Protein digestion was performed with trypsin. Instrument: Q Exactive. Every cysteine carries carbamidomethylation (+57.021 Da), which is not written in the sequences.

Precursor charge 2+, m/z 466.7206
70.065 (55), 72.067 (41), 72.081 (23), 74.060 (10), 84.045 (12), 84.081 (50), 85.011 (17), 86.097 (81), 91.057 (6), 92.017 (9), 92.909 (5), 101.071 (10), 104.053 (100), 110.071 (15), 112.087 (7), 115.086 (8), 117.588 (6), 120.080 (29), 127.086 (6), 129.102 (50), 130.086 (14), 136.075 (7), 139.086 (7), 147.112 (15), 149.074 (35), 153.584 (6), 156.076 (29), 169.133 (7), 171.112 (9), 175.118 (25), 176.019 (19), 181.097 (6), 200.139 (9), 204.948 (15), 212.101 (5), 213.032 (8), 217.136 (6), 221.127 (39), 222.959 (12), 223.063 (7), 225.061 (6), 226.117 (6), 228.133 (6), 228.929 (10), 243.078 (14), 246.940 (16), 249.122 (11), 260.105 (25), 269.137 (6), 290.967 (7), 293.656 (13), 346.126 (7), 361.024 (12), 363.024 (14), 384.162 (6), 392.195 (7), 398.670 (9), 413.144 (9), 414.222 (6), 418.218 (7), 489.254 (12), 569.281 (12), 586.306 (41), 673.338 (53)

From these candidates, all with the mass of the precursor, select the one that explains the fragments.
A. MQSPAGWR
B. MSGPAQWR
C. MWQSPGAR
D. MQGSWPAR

A, that is, MQSPAGWR. Per candidate, the matched b and y ions number 7 for A, 2 for B, 1 for C and 3 for D.

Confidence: 99%
Marked peaks: 175.118 (y1+); 418.218 (y3+); 489.254 (y4+); 586.306 (y5+); 293.656 (y5++); 673.338 (y6+); 260.105 (b2+); 569.281 (y5-NH3+); 392.195 (y7-H2O++); 243.078 (b2-NH3+); 226.117 (int. PAG); 70.065 (imm(P)); 84.045 (imm(Q-NH3)); 101.071 (imm(Q)); 104.053 (imm(M)); 112.087 (imm(R-NH3))